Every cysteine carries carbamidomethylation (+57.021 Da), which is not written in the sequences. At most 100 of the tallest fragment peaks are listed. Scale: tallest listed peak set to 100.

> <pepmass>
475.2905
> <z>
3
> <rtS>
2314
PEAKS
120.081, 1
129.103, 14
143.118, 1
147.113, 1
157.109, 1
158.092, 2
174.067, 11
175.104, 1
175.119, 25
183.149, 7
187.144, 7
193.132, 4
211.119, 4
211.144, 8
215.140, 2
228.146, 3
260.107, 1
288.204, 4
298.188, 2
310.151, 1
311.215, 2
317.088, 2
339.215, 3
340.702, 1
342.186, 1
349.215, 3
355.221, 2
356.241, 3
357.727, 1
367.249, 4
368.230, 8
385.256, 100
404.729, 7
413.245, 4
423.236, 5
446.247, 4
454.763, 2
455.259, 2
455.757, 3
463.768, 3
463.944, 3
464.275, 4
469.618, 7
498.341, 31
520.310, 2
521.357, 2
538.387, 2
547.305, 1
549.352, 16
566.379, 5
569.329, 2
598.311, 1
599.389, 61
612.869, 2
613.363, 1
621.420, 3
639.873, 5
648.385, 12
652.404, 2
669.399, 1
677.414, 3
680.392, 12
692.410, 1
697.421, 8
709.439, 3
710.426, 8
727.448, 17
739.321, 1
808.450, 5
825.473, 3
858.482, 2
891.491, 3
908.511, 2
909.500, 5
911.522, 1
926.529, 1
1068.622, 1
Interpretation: KARPLMQTLPLR, 99%
Modified residues: none | Calculated monoisotopic mass: 1422.8493 Da | Mass error: +0.2 ppm | Intensity explained: 83% | Organism: Homo sapiens | Neutral mass: 1422.850 Da
Peak labels: 385.26 y3+ | 599.39 y5+ | 498.34 y4+ | 175.12 y1+ | 727.45 y6+ | 549.35 b5-NH3+ | 680.39 b6-NH3+ | 648.39 y11++ | 368.23 y3-NH3+ | 710.43 y6-NH3+ | 697.42 b6+ | 211.14 int. PL | 404.73 b7-NH3++ | 187.14 int. TL-CO | 469.62 prec-NH3+++ | 183.15 int. PL-CO | 566.38 b5+ | 909.50 b8-NH3+ | 639.87 y11-NH3++ | 808.45 b7-NH3+ | 288.20 y2+ | 367.25 y3-H2O+ | 413.25 b7++ | 193.13 y3++ | 349.22 b6++ | 825.47 b7+ | 463.77 b8++ | 709.44 y6-H2O+ | 356.24 b3+ | 339.22 b3-NH3+ | 228.15 int. AR | 455.26 b8-NH3++ | 612.87 y10++ | 215.14 int. TL | 355.22 y6-H2O++ | 520.31 b9++ | 538.39 a5+ | 158.09 y1-NH3+ | 858.48 y7+ | 908.51 b8-H2O+ | 454.76 b8-H2O++ | 926.53 b8+ | 157.11 y1-H2O+ | 340.70 b6-NH3++ | 260.11 int. MQ | 342.19 int. PLM | 1068.62 y9+

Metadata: Sample organism: Homo sapiens. The method of fragmentation was HCD.